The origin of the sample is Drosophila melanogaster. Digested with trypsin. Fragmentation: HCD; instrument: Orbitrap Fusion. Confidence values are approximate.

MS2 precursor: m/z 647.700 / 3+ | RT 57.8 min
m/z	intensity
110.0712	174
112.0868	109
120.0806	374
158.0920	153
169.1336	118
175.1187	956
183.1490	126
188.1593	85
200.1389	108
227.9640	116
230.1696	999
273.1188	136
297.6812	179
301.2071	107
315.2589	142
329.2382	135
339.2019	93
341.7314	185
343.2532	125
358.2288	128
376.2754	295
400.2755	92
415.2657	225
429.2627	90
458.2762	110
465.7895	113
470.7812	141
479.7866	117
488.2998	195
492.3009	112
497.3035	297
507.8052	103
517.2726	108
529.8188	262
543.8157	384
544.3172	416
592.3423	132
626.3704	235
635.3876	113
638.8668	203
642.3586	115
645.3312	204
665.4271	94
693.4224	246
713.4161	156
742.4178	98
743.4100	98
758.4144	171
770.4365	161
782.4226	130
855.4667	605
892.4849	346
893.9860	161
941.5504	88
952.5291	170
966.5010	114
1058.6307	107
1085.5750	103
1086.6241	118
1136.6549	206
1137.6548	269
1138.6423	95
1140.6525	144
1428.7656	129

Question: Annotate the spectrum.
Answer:
imm(R-NH3): 112.0868
imm(F): 120.0806
y1-NH3: 158.0920
y1: 175.1187
tag ion: 230.1696
y2-NH3: 273.1188
b3-NH3²⁺: 297.6812
int QPL: 339.2019
b1: 358.2288
b5²⁺: 429.2627
b6-H2O²⁺: 470.7812
b6²⁺: 479.7866
b2-NH3: 497.3035
y4: 517.2726
b7²⁺: 543.8157
b7²⁺ M+1: 544.3172
b8²⁺: 592.3423
y5: 645.3312
b4-NH3: 693.4224
y6: 758.4144
y7: 855.4667
y8-NH3: 966.5010
a7: 1058.6307
b7: 1086.6241

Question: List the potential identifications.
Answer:
1. [+229.1629]-QRPVFTQPLQNIDR: 0.99

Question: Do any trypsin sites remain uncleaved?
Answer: Count: 0.

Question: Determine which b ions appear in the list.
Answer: b1, b5, b6, b7 and b8.

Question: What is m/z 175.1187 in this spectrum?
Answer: m/z 175.1187 is assigned as y1, that is, the last residue (R), charge 1+.